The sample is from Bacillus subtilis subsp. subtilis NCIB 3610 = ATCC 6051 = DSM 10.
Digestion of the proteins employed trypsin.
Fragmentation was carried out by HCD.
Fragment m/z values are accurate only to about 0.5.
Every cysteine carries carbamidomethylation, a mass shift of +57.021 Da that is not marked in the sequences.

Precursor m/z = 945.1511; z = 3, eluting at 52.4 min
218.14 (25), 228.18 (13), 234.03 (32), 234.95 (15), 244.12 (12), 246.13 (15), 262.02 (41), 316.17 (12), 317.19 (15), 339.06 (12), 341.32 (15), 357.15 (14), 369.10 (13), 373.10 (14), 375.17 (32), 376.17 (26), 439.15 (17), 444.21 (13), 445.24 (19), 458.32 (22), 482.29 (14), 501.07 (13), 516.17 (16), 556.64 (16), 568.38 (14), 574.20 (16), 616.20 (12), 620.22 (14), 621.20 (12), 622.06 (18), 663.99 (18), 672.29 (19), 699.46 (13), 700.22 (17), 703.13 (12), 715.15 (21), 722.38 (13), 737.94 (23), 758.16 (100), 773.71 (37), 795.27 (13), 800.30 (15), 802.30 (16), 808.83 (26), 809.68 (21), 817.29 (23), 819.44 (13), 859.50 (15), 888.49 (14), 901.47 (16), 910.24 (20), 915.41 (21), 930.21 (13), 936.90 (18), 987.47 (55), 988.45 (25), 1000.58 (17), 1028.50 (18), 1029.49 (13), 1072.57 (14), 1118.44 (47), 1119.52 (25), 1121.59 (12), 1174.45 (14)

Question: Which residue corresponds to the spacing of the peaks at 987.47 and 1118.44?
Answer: The interval measures 130.97 and matches methionine (M), residue mass 131.04.

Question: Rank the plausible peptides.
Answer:
* KRGELMSLISNGGMAAVMGLNEEQVAK [99%]

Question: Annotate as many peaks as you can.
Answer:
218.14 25 y2
228.18 13 none
234.03 32 none
234.95 15 none
244.12 12 none
246.13 15 none
262.02 41 none
316.17 12 none
317.19 15 y3
339.06 12 none
341.32 15 none
357.15 14 none
369.10 13 none
373.10 14 none
375.17 32 none
376.17 26 none
439.15 17 none
444.21 13 none
445.24 19 y4
458.32 22 b8++
482.29 14 none
501.07 13 none
516.17 16 none
556.64 16 none
568.38 14 none
574.20 16 y5
616.20 12 none
620.22 14 none
621.20 12 none
622.06 18 none
663.99 18 none
672.29 19 b13++
699.46 13 none
700.22 17 none
703.13 12 none
715.15 21 none
722.38 13 none
737.94 23 b14++
758.16 100 none
773.71 37 b15++
795.27 13 none
800.30 15 none
802.30 16 b7
808.83 26 b16++
809.68 21 none
817.29 23 y7
819.44 13 none
859.50 15 none
888.49 14 none
901.47 16 none
910.24 20 none
915.41 21 b8
930.21 13 none
936.90 18 none
987.47 55 y9
988.45 25 y9 M+1
1000.58 17 none
1028.50 18 b9
1029.49 13 b9 M+1
1072.57 14 none
1118.44 47 y10
1119.52 25 y10 M+1
1121.59 12 b22-H2O++
1174.45 14 none

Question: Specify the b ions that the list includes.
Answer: b7, b8, b9, b13, b14, b15 and b16.